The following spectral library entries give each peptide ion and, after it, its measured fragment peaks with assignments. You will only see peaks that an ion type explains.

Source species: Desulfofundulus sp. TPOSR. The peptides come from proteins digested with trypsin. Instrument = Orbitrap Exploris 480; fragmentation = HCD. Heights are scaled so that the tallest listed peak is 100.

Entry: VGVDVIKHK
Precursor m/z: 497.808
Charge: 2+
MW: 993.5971
* (110.072,11) "imm. H"
* (129.103,100) "a(2)"
* (130.086,24) "y(1)-NH3"
* (147.113,35) "y(1)"
* (157.097,25) "b(2)"
* (256.166,4) "b(3)"
* (266.163,14) "y(2)-H2O"
* (272.125,9) "int(GVD)"
* (284.174,20) "y(2)"
* (370.227,10) "y(6)++"
* (371.195,24) "b(4)"
* (410.756,9) "y(7)-H2O++"
* (412.268,13) "y(3)"
* (419.758,19) "y(7)++"
* (439.267,12) "y(8)-H2O++"
* (448.273,50) "y(8)++"
* (470.264,5) "b(5)"
* (525.354,20) "y(4)"
* (624.420,23) "y(5)"
* (721.439,9) "y(6)-H2O"
* (739.449,64) "y(6)"
* (830.490,10) "b(8)-H2O"
* (838.529,10) "y(7)"
* (895.537,44) "y(8)"
Assignment confidence: very high

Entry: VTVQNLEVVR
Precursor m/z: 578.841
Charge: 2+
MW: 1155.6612
* (101.071,8) "imm. Q"
* (173.129,48) "a(2)"
* (175.120,15) "y(1)"
* (183.113,24) "b(2)-H2O"
* (200.140,2) "int(VQ-CO)"
* (201.124,43) "b(2)"
* (228.135,17) "int(VQ)"
* (243.110,3) "int(QN)"
* (257.164,1) "y(2)-NH3"
* (274.188,10) "y(2)"
* (282.182,21) "b(3)-H2O"
* (300.196,1) "b(3)"
* (311.174,1) "int(TVQ-H2O)"
* (329.183,4) "int(TVQ)"
* (339.168,3) "int(NLE-H2O)"
* (342.179,3) "int(VQN)"
* (357.178,2) "int(NLE)"
* (373.257,15) "y(3)"
* (410.241,2) "b(4)-H2O"
* (420.241,17) "y(7)-H2O++"
* (428.255,3) "b(4)"
* (429.247,10) "y(7)++"
* (443.225,2) "int(TVQN)"
* (455.264,2) "int(VQNL)"
* (470.268,5) "y(8)-NH3++"
* (478.782,5) "y(8)++"
* (484.287,2) "y(4)-H2O"
* (502.300,32) "y(4)"
* (524.289,1) "b(5)-H2O"
* (525.274,3) "b(5)-NH3"
* (542.298,2) "b(5)"
* (569.838,2) "parent-H2O++"
* (570.323,2) "parent-NH3++"
* (615.384,27) "y(5)"
* (638.348,1) "b(6)-NH3"
* (712.401,6) "y(6)-NH3"
* (729.428,89) "y(6)"
* (839.469,6) "y(7)-H2O"
* (840.463,27) "y(7)-NH3"
* (857.487,100) "y(7)"
* (939.527,3) "y(8)-NH3"
* (956.556,69) "y(8)"
* (1039.589,2) "y(9)-H2O"
* (1040.587,4) "y(9)-NH3"
* (1057.605,20) "y(9)"
Assignment confidence: very high